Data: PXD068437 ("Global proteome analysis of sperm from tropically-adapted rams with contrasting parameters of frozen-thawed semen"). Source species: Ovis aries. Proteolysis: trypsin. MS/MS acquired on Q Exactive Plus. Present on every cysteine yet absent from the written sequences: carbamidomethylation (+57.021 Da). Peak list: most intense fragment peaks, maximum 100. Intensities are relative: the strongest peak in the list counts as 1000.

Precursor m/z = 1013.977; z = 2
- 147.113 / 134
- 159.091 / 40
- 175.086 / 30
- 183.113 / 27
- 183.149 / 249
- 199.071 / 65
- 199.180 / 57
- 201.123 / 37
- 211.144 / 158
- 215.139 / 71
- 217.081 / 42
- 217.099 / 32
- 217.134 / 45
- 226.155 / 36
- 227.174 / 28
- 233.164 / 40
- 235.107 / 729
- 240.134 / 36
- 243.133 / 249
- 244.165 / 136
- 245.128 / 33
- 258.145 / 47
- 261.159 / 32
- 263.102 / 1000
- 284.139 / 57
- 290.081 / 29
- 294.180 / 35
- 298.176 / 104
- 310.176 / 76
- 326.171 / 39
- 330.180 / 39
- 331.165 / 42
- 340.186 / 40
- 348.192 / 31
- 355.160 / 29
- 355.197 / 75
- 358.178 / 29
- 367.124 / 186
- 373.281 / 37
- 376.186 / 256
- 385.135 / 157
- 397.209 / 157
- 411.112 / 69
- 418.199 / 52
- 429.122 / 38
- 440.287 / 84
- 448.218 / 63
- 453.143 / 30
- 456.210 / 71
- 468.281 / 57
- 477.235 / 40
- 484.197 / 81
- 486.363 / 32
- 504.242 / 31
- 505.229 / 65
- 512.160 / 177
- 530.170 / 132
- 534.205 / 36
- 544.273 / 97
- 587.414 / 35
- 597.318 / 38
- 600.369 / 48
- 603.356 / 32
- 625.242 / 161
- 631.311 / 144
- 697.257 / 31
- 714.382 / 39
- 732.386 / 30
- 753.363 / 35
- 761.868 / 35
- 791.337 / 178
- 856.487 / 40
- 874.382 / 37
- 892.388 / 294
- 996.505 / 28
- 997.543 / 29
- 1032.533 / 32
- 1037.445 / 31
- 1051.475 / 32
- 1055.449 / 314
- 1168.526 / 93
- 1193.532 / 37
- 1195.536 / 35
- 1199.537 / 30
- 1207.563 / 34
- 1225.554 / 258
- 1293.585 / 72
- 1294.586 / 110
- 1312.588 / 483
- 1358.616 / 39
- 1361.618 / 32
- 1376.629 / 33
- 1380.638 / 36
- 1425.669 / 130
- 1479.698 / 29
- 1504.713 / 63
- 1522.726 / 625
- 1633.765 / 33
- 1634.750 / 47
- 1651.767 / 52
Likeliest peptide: DFLEPLSGLYTCSFSYK
Estimated probability: 99%
Modified residues: only the fixed ones
Elemental formula: C94H135N19O29S
Intensity explained: 69%
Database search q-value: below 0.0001
Precursor neutral mass: 2025.939 Da
Residues whose order the peaks leave open: D1-F2
Fragment assignments:
- 147.113: y1
- 310.176: y2
- 397.209: y3
- 544.273: y4
- 631.311: y5
- 791.337: y6
- 892.388: y7
- 1055.449: y8
- 1168.526: y9
- 1225.554: y10
- 1312.588: y11
- 1425.669: y12
- 1522.726: y13
- 761.868: y13++
- 1651.767: y14
- 263.102: b2
- 376.186: b3
- 505.229: b4
- 874.382: y7-H2O
- 1037.445: y8-H2O
- 1294.586: y11-H2O
- 1504.713: y13-H2O
- 1633.765: y14-H2O
- 1634.750: y14-NH3
- 358.178: b3-H2O
- 235.107: a2
- 348.192: a3
- 477.235: a4
- 183.113: internal LS-H2O
- 183.149: internal PL-CO
- 201.123: internal LS
- 211.144: internal PL
- 215.139: internal LE-CO
- 233.164: internal FL-CO
- 240.134: internal LSG-H2O
- 243.133: internal LE
- 258.145: internal LSG
- 261.159: internal FL
- 298.176: internal PLS
- 340.186: internal LEP
- 355.197: internal PLSG
- 468.281: internal PLSGL